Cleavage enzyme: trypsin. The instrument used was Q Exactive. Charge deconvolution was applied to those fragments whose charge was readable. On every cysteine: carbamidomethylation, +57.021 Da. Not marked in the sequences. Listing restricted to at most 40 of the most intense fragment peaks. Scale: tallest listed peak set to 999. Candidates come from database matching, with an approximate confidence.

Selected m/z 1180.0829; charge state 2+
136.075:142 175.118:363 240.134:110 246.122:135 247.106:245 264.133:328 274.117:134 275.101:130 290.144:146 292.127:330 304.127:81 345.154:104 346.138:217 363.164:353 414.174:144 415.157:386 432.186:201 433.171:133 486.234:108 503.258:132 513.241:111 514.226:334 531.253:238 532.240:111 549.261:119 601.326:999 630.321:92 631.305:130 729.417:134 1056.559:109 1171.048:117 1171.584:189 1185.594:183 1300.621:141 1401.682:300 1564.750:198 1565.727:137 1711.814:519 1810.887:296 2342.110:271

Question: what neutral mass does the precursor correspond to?
Mass (neutral) 2358.151 Da, computed as (m/z − 1.00728) × 2.

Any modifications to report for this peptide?
No, nothing to report.

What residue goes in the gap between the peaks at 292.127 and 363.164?
A residue mass of 71.037, that of alanine (A), matches the observed gap of 71.037.

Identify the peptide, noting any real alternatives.
QYASVVFYTDEAQQKPTIDR, high, 99%

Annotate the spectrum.
y(1) +R 175.12
y(2) +D 290.14
y(5) +PTI 601.33
y(6) +K 729.42
y(12) 1401.68
y(13) +Y 1564.75
y(14) +F 1711.81
y(15) +V 1810.89
b(2) +QY 292.13
b(3) +A 363.16
b(5) +SV 549.26
b(2)-H2O 274.12
b(2)-NH3 275.10
b(3)-H2O 345.15
b(3)-NH3 346.14
b(4)-H2O 432.19
b(4)-NH3 433.17
b(5)-H2O 531.25
b(5)-NH3 532.24
b(6)-H2O 630.32
b(6)-NH3 631.31
a(2) 264.13
Y immonium 136.08

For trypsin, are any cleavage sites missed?
Missed cleavages: none.

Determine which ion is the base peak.
m/z 601.326 = y(5); the last 5 residues (PTIDR), charge 1+.

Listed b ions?
b2, b3 and b5.